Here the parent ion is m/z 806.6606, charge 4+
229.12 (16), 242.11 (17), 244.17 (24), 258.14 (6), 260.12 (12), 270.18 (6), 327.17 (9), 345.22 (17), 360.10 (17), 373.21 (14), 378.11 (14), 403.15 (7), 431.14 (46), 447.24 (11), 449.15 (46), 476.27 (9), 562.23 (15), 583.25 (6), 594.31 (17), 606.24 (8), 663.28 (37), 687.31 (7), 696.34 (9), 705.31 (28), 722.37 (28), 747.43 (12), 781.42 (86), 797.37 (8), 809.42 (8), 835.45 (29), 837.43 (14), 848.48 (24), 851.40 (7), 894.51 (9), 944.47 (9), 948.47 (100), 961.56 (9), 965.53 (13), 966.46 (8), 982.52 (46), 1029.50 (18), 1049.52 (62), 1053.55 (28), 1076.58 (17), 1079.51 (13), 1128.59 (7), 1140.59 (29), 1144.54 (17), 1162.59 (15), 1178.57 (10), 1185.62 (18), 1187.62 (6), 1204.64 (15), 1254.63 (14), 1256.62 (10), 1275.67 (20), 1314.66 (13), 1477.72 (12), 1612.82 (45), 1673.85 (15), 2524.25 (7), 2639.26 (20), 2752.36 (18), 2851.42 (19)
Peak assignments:
242.11	b3-H2O
258.14	int(GVT)
260.12	b3
270.18	int(GIV)
345.22	a4
373.21	b4
476.27	y3
781.42	y6
837.43	y14++
894.51	y7
965.53	y8
1128.59	y9
1185.62	y10
1314.66	y11
1477.72	y12
1673.85	y14
2524.25	y23
2639.26	y24
2752.36	y25
2851.42	y26
Candidate peptides:
1) TTGIVLDAGDGVTHNVPVYEGYALPHAIM(+57.02)R, speculative
2) TTGIVLDAGDGVTHNVPVYEGYALPH(+57.02)AIMR, speculative
The peaks do not settle the modification site.
Measured neutral mass: 3222.613 Da

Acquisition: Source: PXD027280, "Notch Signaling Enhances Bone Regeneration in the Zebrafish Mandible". The biological material was derived from Danio rerio. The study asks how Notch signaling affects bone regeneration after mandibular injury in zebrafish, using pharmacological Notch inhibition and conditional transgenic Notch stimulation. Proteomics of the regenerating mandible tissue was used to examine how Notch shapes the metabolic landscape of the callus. The sample: material: regenerating mandible tissue. The proteins had been digested by trypsin. For these measurements the instrument was Q Exactive HF. Fragments with a clear isotope pattern were recalculated as singly charged ions.